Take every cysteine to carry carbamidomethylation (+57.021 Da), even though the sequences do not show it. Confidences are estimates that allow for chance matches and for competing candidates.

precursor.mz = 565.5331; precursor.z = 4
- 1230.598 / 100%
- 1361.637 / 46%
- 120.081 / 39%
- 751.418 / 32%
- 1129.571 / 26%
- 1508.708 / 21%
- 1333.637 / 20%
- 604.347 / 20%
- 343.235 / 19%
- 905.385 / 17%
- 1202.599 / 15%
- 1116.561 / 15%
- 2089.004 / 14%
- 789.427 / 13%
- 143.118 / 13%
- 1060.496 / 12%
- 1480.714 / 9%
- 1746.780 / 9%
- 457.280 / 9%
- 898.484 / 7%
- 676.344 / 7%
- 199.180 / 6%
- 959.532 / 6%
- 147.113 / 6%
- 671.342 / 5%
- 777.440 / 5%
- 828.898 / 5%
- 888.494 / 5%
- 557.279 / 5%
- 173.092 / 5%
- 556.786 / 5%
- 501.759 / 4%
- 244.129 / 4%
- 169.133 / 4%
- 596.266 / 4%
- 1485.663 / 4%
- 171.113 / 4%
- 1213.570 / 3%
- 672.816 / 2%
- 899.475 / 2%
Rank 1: AVSQREPPHNNMFFFNPVK (very strong)
Modifications: none
Molecular formula: C103H151N29O27S
Error: -1.0 ppm
Intensity explained: 74%
Measured neutral mass: 2258.103 Da
Order taken from the database: A1-V2, S3-E6, P7-H9, P17-V18
Fragment matches:
m/z 120.081: F immonium
m/z 143.118: a2+
m/z 147.113: y1+
m/z 171.113: b2+
m/z 343.235: y3+
m/z 457.280: y4+
m/z 501.759: b9++
m/z 604.347: y5+
m/z 671.342: b6+
m/z 672.816: b12-NH3++
m/z 751.418: y6+
m/z 898.484: y7+
m/z 1116.561: b10+
m/z 1202.599: a11+
m/z 1213.570: b11-NH3+
m/z 1230.598: b11+
m/z 1333.637: a12+
m/z 1361.637: b12+
m/z 1480.714: a13+
m/z 1508.708: b13+
m/z 2089.004: y17+

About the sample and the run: Species listed for the study: Spodoptera frugiperda and Trichoplusia ni. Recorded for this sample: strain: High Five; material: cells; extract: tryptic peptides, high pH reversed-phase prefractionated; method: MaxQuant Andromeda peak list, HCD FTMS. Proteins were digested with trypsin. These are deconvoluted peaks, so an ion of higher charge, the precursor included, can appear at its 1+ m/z.